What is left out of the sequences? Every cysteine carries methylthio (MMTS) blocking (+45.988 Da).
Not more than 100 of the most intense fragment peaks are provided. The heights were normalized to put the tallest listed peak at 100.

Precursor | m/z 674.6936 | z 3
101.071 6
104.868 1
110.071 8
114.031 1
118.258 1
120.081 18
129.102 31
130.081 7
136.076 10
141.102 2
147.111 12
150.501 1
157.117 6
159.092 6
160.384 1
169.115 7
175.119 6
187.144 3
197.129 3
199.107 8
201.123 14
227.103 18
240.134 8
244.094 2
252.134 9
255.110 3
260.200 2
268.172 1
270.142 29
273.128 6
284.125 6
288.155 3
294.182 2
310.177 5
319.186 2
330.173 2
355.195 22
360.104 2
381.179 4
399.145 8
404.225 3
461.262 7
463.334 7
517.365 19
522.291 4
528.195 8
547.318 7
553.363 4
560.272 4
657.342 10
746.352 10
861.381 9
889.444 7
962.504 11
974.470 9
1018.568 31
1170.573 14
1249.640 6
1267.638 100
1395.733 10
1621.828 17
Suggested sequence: LSSLPEKPPVIDWSYYK (prob. 99%)
Elemental formula: C97H144N20O27; Calculated mass: 2021.0510 Da; Bonds covered: 12 of 16; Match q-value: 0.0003; Measured neutral mass: 2021.059 Da; Order not fixed by the main ion series: L1-S2, P5-E6, P9-V10, S14-Y15
Fragment assignments: y(1)-H2O = 129.10 | immonium Y = 136.08 | y(1) = 147.11 | immonium W = 159.09 | int PV = 197.13 | int PE-CO = 199.11 | b(2) = 201.12 | int PE = 227.10 | b(3)-H2O = 270.14 | b(3) = 288.16 | int PPV = 294.18 | y(2) = 310.18 | int PEK = 355.20 | int PPVID = 522.29 | y(4) = 560.27 | y(5) = 746.35 | y(6) = 861.38 | y(7) = 974.47 | y(9) = 1170.57 | y(10)-H2O = 1249.64 | y(10) = 1267.64 | y(11) = 1395.73 | y(13) = 1621.83

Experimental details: Source species: Acipenser baerii. The enzyme used for digestion was trypsin. Source instrument: Orbitrap Exploris 480.